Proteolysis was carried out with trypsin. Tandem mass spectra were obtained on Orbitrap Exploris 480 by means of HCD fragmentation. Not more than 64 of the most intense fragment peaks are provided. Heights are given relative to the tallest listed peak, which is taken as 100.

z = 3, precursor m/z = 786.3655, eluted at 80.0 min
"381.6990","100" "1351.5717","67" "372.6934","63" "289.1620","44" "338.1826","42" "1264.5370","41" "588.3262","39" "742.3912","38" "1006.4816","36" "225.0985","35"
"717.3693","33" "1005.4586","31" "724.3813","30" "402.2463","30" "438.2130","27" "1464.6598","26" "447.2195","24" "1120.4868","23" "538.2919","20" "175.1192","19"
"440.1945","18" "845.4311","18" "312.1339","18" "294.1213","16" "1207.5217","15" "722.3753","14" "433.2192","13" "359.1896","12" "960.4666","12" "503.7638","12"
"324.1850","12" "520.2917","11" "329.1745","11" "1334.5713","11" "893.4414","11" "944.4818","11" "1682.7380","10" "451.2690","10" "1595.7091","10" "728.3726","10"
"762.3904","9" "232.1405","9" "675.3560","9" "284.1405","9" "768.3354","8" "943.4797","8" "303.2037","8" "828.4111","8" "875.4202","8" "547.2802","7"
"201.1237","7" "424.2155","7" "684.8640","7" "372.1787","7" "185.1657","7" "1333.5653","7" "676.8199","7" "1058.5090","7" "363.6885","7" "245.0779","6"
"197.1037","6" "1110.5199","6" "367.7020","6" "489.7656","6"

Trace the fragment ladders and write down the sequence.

For precursor m/z 786.3655 and charge 3+: neutral mass 2356.075 Da.

Beginning at water plus a proton (19.018), read the y ions from the C-terminus:
y1 175.1192: +156.1014 = R
y2 232.1405: +57.0213 = G
y3 289.1620: +57.0215 = G
y4 402.2463: +113.0843 = L/I
y5 588.3262: +186.0799 = W
y6 717.3693: +129.0431 = E
y7 845.4311: +128.0618 = Q
y8 1005.4586: +160.0275 = C(+57.02)
y9 1120.4868: +115.0282 = D
y10 1207.5217: +87.0349 = S
y11 1264.5370: +57.0153 = G
y12 1351.5717: +87.0347 = S
y13 1464.6598: +113.0881 = L/I
y14 1595.7091: +131.0493 = M
y15 1682.7380: +87.0289 = S
From the last y ion to the intact peptide (MH+): 674.34 = a gap, not read here

b-ion ladder, read starting at the N-terminus, from a single proton (1.007):
b2 225.0985: +224.0912 = maybe H + S; order not shown
b3 338.1826: +113.0841 = L/I
b4 451.2690: +113.0864 = L/I
b5 538.2919: +87.0229 = S
b6 675.3560: +137.0641 = H
b7 762.3904: +87.0344 = S
b8 893.4414: +131.0510 = M

These steps get as far as <gap 224.0912>LLSHSMLSGSDC(cam)QEWLGGR, leaving the gaps open. Leu and Ile weigh the same, so both are written L.

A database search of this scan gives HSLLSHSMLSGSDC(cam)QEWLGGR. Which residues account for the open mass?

HS accounts for the 224.0912 gap (calc. 224.091).
Total: 2356.069 Da calculated, 2356.075 Da from the precursor.

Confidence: very high, 99%
Ion assignments: 175.1192 is y_1 | 197.1037 is a_2 | 201.1237 is internal-SL | 225.0985 is b_2 | 232.1405 is y_2 | 289.1620 is y_3 | 329.1745 is b_6-H2O 2+ | 338.1826 is b_3 | 359.1896 is y_6 2+ | 372.6934 is b_7-H2O 2+ | 381.6990 is b_7 2+ | 402.2463 is y_4 | 438.2130 is b_8-H2O 2+ | 447.2195 is b_8 2+ | 451.2690 is b_4 | 503.7638 is b_9 2+ | 520.2917 is b_5-H2O | 538.2919 is b_5 | 547.2802 is b_10 2+ | 588.3262 is y_5 | 675.3560 is b_6 | 676.8199 is b_13 2+ | 717.3693 is y_6 | 762.3904 is b_7 | 828.4111 is y_7-NH3 | 845.4311 is y_7 | 875.4202 is b_8-H2O | 893.4414 is b_8 | 1005.4586 is y_8 | 1110.5199 is y_20 2+ | 1120.4868 is y_9 | 1207.5217 is y_10 | 1264.5370 is y_11 | 1333.5653 is y_12-H2O | 1334.5713 is y_12-H2O M+1 | 1351.5717 is y_12 | 1464.6598 is y_13 | 1595.7091 is y_14 | 1682.7380 is y_15